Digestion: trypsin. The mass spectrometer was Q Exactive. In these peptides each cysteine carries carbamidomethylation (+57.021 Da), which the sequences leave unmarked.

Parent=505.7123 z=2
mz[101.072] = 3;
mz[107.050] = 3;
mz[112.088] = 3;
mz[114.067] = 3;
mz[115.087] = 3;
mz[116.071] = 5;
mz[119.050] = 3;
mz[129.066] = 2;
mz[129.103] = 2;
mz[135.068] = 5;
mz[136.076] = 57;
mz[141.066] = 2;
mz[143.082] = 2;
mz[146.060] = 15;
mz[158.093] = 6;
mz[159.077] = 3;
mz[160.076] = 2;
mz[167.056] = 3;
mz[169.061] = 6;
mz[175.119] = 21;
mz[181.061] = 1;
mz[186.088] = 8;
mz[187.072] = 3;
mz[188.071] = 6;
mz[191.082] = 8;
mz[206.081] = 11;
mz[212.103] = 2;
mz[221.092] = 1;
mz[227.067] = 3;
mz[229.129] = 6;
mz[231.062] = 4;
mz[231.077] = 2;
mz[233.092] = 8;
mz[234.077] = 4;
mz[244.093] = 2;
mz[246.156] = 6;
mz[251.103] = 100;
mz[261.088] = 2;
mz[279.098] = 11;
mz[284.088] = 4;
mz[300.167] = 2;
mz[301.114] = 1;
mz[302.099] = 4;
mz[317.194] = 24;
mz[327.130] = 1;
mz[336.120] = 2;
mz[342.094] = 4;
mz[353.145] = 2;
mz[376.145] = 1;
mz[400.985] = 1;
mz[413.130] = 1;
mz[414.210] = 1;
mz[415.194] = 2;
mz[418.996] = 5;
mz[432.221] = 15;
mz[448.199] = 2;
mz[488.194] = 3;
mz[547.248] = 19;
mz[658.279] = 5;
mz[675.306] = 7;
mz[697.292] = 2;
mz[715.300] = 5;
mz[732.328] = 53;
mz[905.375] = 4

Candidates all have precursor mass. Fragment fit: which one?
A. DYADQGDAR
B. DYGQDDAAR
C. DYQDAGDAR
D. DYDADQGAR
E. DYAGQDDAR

B
b and y ion matches: 5 for A, 10 for B, 5 for C, 5 for D and 5 for E.

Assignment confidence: confident, 99%
Peak identities: imm Q at 101.072; imm R-NH3 at 112.088; internal AA-CO at 115.087; imm Y at 136.076; internal AA at 143.082; y1-NH3 at 158.093; internal DA-CO at 159.077; y1 at 175.119; internal GQ at 186.088; internal DA at 187.072; internal YG at 221.092; y2-NH3 at 229.129; internal DD at 231.062; internal QD at 244.093; y2 at 246.156; a2 at 251.103; b2-H2O at 261.088; b2 at 279.098; y3-NH3 at 300.167; internal GQD at 301.114; internal DDA at 302.099; y3 at 317.194; b3 at 336.120; y4-H2O at 414.210; y4-NH3 at 415.194; y4 at 432.221; y8 2+ at 448.199; y5 at 547.248; y6-NH3 at 658.279; y6 at 675.306; y7-NH3 at 715.300; y7 at 732.328